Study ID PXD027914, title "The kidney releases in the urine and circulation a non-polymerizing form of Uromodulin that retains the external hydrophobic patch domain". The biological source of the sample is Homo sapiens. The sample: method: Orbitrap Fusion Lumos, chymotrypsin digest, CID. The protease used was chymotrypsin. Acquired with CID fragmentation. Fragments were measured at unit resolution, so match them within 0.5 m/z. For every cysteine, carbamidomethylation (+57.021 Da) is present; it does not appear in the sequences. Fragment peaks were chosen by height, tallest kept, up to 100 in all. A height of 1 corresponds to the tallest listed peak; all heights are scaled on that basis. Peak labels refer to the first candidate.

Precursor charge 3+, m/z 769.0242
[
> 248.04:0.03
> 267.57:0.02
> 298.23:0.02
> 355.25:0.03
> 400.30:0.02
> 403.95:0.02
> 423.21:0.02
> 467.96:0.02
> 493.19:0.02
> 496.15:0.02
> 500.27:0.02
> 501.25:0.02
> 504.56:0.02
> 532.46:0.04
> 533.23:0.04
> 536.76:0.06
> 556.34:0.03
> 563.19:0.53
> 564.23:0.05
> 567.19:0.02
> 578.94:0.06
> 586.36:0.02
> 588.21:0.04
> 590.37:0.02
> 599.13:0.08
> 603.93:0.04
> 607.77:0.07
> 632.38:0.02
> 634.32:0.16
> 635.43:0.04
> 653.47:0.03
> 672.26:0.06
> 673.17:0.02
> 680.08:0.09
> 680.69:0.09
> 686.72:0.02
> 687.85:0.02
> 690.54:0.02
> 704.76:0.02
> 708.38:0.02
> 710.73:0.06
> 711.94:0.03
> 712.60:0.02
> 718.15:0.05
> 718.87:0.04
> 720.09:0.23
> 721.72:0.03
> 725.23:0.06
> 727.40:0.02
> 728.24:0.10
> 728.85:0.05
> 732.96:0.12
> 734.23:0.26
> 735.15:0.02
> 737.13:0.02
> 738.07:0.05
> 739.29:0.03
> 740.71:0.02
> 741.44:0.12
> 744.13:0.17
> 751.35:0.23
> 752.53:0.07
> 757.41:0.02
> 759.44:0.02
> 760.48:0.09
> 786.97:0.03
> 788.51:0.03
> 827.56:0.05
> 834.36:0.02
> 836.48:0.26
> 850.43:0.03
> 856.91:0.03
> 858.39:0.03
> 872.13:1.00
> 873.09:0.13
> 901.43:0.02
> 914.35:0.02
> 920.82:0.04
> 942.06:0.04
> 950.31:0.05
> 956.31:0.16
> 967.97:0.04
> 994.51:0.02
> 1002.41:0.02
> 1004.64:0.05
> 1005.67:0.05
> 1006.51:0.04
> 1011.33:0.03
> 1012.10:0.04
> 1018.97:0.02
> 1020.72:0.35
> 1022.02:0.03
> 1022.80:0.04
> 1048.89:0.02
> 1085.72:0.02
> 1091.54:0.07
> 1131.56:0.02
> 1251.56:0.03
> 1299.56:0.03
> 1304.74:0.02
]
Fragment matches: y5 at 563.19, y5 isotope at 564.23, y6 at 634.32, y6 isotope at 635.43, b20-H2O+++ or b13-NH3++ at 728.24, b20+++ or y20-H2O+++ at 734.23, b6 at 741.44, y8 at 834.36, b15++ at 836.48, b16++ at 872.13, b18++ at 956.31, b19++ at 1020.72, y10 at 1091.54
Match: SCRVTHEGSTVEKTVAPAECS
Certainty: firm
PTMs: only the fixed ones
Molecular formula: C92H153N29O36S2
Calculated monoisotopic mass: 2304.0474 Da
Precursor mass error: +1.4 ppm
Backbone bonds with an ion: 7 of 20
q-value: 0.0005
From protein: Immunoglobulin lambda constant 7 (IGLC7, A0M8Q6)
Organism: Homo sapiens
Neutral mass: 2304.051 Da